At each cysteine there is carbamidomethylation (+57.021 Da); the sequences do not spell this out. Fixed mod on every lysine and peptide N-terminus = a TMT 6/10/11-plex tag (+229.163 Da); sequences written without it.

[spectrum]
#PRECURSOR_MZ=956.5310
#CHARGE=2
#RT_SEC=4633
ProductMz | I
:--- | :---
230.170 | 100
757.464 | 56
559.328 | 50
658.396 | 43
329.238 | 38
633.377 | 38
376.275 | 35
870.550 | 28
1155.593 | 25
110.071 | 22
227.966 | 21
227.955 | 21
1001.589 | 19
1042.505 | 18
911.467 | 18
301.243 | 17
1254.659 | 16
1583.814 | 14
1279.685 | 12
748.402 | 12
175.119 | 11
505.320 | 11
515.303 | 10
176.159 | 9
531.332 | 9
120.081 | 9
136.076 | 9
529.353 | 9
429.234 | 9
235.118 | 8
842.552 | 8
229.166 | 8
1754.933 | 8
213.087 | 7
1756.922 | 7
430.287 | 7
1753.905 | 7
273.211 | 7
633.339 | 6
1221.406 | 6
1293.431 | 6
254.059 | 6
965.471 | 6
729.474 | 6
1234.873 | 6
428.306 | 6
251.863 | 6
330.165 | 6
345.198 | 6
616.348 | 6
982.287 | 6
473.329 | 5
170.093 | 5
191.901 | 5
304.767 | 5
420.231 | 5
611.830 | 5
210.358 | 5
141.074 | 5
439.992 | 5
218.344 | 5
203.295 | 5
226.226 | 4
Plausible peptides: {"VTEVVIMYDQEK": "confident"}
Formula: C80[13C]8H144N16[15N]2O26S; Error: +2.4 ppm; Backbone bonds with an ion: 11 of 11; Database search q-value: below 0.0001
Matched peaks: 136.076 imm(Y), 230.170 intact tag, 301.243 a1, 329.238 b1, 330.165 int(TEV), 376.275 y1, 429.234 int(TEVV), 430.287 b2, 505.320 y2, 531.332 a3, 559.328 b3, 616.348 y3-NH3, 633.377 y3, 658.396 b4, 729.474 a5, 748.402 y4, 757.464 b5, 842.552 a6, 870.550 b6, 911.467 y5, 1001.589 b7, 1042.505 y6, 1155.593 y7, 1254.659 y8, 1279.685 b9, 1583.814 y11

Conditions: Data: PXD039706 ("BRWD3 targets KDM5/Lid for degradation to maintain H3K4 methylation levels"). Source species: Drosophila melanogaster. Enzyme: trypsin. Instrument = Orbitrap Fusion; fragmentation = HCD.